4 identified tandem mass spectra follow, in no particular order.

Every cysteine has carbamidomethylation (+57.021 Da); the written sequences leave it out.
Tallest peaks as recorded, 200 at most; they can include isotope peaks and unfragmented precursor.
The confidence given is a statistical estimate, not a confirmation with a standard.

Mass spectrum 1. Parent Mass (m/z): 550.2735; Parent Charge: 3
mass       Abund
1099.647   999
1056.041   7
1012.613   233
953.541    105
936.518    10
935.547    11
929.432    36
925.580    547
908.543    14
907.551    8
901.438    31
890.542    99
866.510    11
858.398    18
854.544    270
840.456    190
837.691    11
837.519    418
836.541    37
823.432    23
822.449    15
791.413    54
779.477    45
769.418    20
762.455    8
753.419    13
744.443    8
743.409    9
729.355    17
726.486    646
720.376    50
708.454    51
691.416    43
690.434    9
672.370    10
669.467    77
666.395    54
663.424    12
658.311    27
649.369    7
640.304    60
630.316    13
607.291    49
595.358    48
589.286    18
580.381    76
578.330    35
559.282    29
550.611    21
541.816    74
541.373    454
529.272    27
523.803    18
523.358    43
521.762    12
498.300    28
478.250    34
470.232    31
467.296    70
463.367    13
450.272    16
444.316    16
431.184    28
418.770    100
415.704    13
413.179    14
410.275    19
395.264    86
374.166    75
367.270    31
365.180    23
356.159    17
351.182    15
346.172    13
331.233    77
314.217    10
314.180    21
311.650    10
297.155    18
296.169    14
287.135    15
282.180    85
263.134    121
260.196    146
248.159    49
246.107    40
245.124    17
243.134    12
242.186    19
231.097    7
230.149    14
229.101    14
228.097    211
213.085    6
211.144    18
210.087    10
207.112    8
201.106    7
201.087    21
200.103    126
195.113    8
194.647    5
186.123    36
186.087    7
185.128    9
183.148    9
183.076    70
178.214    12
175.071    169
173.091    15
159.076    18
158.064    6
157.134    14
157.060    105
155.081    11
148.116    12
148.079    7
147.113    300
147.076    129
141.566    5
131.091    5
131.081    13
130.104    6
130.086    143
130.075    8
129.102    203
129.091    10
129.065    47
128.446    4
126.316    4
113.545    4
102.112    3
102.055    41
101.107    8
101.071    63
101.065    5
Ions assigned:
| m/z | ion |
|---|---|
| 101.11 | imm(K) |
| 102.06 | a1 |
| 129.10 | y1-H2O |
| 130.09 | y1-NH3 |
| 130.10 | y1-H2O M+1 |
| 131.09 | y1-NH3 M+1 |
| 147.11 | y1 |
| 148.12 | y1 M+1 |
| 230.15 | y2-H2O |
| 248.16 | y2 |
| 365.18 | b6++ |
| 478.25 | y4 |
| 521.76 | b9++ |
| 529.27 | b4 |
| 589.29 | y5-H2O |
| 607.29 | y5 |
| 630.32 | a5 |
| 640.30 | b5-H2O |
| 658.31 | b5 |
| 720.38 | y6 |
| 729.36 | b6 |
| 791.41 | y7 |
| 858.40 | b7 |
| 901.44 | a8 |
| 929.43 | b8 |
Best candidate: ERDKEAEALETETK
Estimated confidence: good
Mass error: +2.1 ppm
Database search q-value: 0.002
Observed mass: 1647.799 Da

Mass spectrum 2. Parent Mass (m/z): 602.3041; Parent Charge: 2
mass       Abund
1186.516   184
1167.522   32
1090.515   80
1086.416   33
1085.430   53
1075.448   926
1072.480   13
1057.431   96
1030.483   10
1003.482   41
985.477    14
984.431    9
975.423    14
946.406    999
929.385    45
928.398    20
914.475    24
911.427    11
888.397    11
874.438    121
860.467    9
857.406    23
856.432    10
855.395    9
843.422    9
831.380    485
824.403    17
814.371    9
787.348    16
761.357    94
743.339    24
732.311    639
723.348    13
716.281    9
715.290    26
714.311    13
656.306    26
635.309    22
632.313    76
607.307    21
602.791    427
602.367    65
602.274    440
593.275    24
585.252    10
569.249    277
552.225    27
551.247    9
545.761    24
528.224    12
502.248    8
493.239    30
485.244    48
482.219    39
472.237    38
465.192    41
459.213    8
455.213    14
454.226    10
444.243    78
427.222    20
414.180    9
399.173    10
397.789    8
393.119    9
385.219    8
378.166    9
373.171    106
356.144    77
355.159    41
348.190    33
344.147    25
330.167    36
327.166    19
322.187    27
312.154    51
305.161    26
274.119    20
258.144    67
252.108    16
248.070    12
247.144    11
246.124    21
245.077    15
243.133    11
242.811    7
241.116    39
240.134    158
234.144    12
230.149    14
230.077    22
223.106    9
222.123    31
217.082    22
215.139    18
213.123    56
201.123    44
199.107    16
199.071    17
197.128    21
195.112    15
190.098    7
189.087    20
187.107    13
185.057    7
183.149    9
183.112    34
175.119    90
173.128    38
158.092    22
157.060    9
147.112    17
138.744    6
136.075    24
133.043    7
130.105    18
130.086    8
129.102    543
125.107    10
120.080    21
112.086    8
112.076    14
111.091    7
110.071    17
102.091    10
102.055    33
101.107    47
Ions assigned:
| m/z | ion |
|---|---|
| 101.11 | imm(K) |
| 102.06 | imm(E) |
| 110.07 | imm(H) |
| 120.08 | imm(F) |
| 129.10 | y1-H2O |
| 130.09 | y1-NH3 |
| 130.11 | y1-H2O M+1 |
| 147.11 | y1 |
| 173.13 | a2 |
| 183.11 | b2-H2O |
| 201.12 | b2 |
| 234.14 | y2 |
| 312.15 | b3-H2O |
| 330.17 | b3 |
| 348.19 | y3 |
| 485.24 | y4 |
| 493.24 | y8-H2O++ |
| 502.25 | y8++ |
| 545.76 | y9++ |
| 632.31 | y5 |
| 743.34 | y6-H2O |
| 761.36 | y6 |
| 857.41 | y7-NH3 |
| 874.44 | y7 |
| 985.48 | y8-H2O |
| 1003.48 | y8 |
| 1090.52 | y9 |
Best candidate: LSELEFHNSK
Estimated confidence: good
Mass error: +0.4 ppm
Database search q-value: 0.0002
Observed mass: 1202.594 Da
Looks chimeric with: KEDVYSCFR, charge 2, m/z 602.28; its peaks: y1 175.12, b2 258.14, y2 322.19, b3 373.17, b4 472.24, y3 482.22, y4 569.25, y5 732.31, y6 831.38, y7 946.41, y8 1075.45

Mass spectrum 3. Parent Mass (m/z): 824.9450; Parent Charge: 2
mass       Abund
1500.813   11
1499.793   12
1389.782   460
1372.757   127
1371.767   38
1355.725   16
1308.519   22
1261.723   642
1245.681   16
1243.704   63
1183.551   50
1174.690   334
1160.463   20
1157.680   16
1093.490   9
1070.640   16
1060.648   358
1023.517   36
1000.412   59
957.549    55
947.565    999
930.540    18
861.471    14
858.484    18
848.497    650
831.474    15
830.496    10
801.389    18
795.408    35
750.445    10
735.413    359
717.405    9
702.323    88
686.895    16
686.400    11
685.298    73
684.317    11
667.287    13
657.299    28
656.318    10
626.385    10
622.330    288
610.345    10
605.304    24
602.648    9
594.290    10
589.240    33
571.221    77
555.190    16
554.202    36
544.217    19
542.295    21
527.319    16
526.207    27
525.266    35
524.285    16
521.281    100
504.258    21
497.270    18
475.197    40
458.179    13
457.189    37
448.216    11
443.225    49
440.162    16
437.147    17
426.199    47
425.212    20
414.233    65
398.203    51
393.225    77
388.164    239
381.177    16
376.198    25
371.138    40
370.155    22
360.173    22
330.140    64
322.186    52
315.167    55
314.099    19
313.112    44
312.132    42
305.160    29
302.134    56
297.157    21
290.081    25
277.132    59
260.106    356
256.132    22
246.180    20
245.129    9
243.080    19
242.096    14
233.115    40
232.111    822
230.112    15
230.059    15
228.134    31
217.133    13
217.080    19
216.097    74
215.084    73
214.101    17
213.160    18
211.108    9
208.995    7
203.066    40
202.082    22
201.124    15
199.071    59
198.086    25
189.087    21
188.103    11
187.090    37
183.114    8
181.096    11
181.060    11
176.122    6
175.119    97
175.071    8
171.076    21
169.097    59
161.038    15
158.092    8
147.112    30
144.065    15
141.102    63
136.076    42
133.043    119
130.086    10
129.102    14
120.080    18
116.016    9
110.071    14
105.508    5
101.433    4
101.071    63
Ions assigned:
| m/z | ion |
|---|---|
| 101.07 | imm(Q) |
| 120.08 | imm(F) |
| 133.04 | a1 |
| 158.09 | y1-NH3 |
| 175.12 | y1 |
| 176.12 | y1 M+1 |
| 188.10 | internal QS-CO |
| 198.09 | internal QS-H2O |
| 202.08 | internal SN |
| 213.16 | internal IV |
| 216.10 | internal QS |
| 228.13 | internal VQ |
| 230.11 | internal TQ |
| 232.11 | a2 |
| 233.12 | a2 M+1 |
| 242.10 | b2-H2O |
| 260.11 | b2 |
| 297.16 | internal VQS-H2O |
| 305.16 | y2-NH3 |
| 312.13 | internal QSN-H2O |
| 315.17 | internal VQS |
| 322.19 | y2 |
| 330.14 | internal QSN |
| 360.17 | a3 |
| 370.16 | b3-H2O |
| 371.14 | b3-NH3 |
| 376.20 | y3-NH3 |
| 388.16 | b3 |
| 393.23 | y3 |
| 414.23 | internal SNIV |
| 443.23 | internal QSNI |
| 448.22 | internal TQAF |
| 457.19 | b4-H2O |
| 475.20 | b4 |
| 504.26 | y4-NH3 |
| 521.28 | y4 |
| 589.24 | b5 |
| 605.30 | y5-NH3 |
| 622.33 | y5 |
| 684.32 | b6-H2O |
| 685.30 | b6-NH3 |
| 702.32 | b6 |
| 717.41 | y6-H2O |
| 735.41 | y6 |
| 801.39 | b7 |
| 831.47 | y7-NH3 |
| 848.50 | y7 |
| 930.54 | y8-NH3 |
| 947.57 | y8 |
| 1060.65 | y9 |
| 1174.69 | y10 |
| 1243.70 | y11-H2O |
| 1261.72 | y11 |
| 1371.77 | y12-H2O |
| 1372.76 | y12-NH3 |
| 1389.78 | y12 |
Best candidate: CVQSNIVLLTQAFR
Estimated confidence: firm
Mass error: -0.7 ppm
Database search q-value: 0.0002
Observed mass: 1647.875 Da

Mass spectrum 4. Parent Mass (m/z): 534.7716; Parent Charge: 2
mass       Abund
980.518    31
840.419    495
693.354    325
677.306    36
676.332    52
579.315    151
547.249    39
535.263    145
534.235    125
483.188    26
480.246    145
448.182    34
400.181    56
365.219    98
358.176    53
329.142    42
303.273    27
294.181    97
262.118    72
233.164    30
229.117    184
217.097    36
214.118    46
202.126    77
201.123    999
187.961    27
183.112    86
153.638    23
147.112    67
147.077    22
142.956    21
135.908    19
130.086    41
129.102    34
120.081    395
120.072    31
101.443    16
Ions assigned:
| m/z | ion |
|---|---|
| 120.08 | imm(F) |
| 129.10 | y1-H2O |
| 130.09 | y1-NH3 |
| 147.11 | y1 |
| 201.12 | a2 |
| 202.13 | a2 M+1 |
| 214.12 | internal NV |
| 229.12 | b2 |
| 262.12 | internal FN |
| 294.18 | y2 |
| 358.18 | b3-H2O |
| 365.22 | y3 |
| 400.18 | internal NVDA |
| 480.25 | y4 |
| 579.32 | y5 |
| 676.33 | y6-NH3 |
| 693.35 | y6 |
| 840.42 | y7 |
Best candidate: DLFNVDAFK
Estimated confidence: firm
Mass error: -0.1 ppm
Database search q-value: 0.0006
Observed mass: 1067.529 Da

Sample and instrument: Cell lysate digested and fractionated offline (about 48 fractions); fractions analysed by LC-MS/MS on an Orbitrap Fusion Lumos, processed with MaxQuant. Enzyme used for proteolysis: trypsin. The measurements were made on Orbitrap Fusion Lumos.